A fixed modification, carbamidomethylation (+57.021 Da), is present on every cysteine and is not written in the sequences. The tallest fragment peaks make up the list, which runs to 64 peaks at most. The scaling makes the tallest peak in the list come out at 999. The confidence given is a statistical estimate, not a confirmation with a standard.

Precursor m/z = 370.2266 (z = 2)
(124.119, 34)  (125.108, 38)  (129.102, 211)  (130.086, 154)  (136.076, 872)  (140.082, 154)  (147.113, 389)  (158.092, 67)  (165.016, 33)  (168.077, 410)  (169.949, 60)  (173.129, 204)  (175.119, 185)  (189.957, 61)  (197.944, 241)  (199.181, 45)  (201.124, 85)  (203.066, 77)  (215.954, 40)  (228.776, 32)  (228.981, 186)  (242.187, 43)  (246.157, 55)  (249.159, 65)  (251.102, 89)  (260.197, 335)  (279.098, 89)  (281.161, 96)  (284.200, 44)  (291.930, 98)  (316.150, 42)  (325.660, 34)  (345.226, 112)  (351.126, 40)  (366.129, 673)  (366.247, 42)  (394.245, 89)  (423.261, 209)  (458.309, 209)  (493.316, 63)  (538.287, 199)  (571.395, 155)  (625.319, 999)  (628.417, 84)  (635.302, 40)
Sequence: (-17.03)-QGIIVAR
Conf.: probable
Mods: cyclisation to pyroglutamate on the N-terminus | Molecular formula: C33H58N10O9 | Theoretical neutral mass: 738.4388 Da | Precursor error: -0.2 ppm | Matched intensity: 12% | Measured neutral mass: 738.439 Da
Marked peaks: y4 = 458.309, y1 = 175.119, y5 = 571.395, y3 = 345.226, y6 = 628.417, y1-NH3 = 158.092, y2 = 246.157

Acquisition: Experimental condition: organism: Metallosphaera javensis; material: whole cells; treatment: none (host monoculture). The peptides come from proteins digested with trypsin. Spectra from Orbitrap Exploris 480, fragmentation method HCD.